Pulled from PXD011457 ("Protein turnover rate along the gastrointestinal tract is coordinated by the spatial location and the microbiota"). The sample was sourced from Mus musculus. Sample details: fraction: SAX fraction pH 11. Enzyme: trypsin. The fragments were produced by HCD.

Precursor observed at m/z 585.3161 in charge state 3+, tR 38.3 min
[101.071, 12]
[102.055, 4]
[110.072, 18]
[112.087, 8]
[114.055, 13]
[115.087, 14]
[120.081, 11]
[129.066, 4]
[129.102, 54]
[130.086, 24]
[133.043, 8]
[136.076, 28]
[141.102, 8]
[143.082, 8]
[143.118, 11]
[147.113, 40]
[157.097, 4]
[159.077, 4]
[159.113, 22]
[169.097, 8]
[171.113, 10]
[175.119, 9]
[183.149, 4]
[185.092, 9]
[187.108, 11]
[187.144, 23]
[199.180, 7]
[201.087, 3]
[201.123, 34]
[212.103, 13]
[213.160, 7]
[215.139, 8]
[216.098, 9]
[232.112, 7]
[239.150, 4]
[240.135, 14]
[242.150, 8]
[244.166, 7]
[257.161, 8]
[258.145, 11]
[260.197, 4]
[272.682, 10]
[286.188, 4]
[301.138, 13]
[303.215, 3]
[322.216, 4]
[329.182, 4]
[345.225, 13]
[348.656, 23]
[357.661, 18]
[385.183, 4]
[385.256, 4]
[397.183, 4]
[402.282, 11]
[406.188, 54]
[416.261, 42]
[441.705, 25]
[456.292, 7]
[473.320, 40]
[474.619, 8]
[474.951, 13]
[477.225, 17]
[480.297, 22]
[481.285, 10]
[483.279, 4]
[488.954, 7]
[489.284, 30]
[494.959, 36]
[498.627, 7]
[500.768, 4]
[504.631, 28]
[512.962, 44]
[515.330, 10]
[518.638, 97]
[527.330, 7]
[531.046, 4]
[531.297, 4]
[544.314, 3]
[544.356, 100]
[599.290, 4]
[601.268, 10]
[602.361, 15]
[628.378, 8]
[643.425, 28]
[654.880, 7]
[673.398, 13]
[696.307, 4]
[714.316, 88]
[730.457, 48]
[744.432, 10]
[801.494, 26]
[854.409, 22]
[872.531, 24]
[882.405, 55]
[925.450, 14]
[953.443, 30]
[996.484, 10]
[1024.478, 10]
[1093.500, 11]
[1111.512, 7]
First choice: [+42.0106]-ASQNRDPAAASVAAVRK [99%]
PTMs: acetylation on the N-terminus; Formula: C72H124N26O25; Share of listed intensity explained: 60%; Cleavages seen: 14 of 16; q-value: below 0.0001
Assigned peaks: 147.113: y1 | 303.215: y2 | 402.282: y3 | 473.320: y4 | 544.356: y5 | 272.682: y5^2 | 643.425: y6 | 322.216: y6^2 | 730.457: y7 | 801.494: y8 | 872.531: y9 | 114.055: b1 | 201.087: b2 | 599.290: b5 | 714.316: b6 | 357.661: b6^2 | 406.188: b7^2 | 882.405: b8 | 441.705: b8^2 | 953.443: b9 | 477.225: b9^2 | 1024.478: b10 | 1111.512: b11 | 129.102: y1-18 | 130.086: y1-17 | 286.188: y2-17 | 385.256: y3-17 | 456.292: y4-17 | 527.330: y5-17 | 696.307: b6-18 | 348.656: b6-18^2 | 397.183: b7-18^2 | 1093.500: b11-18 | 854.409: a8 | 925.450: a9 | 996.484: a10 | 115.087: int AA-28 | 141.102: int PA-28 | 143.082: int AA | 143.118: int VA-28 | 159.077: int AS | 159.113: int SV-28 | 169.097: int PA | 171.113: int VA | 187.108: int SV | 216.098: int SQ | 240.135: int PAA | 242.150: int VAA | 258.145: int ASV | 329.182: int AASV | 101.071: imm Q | 112.087: imm R-17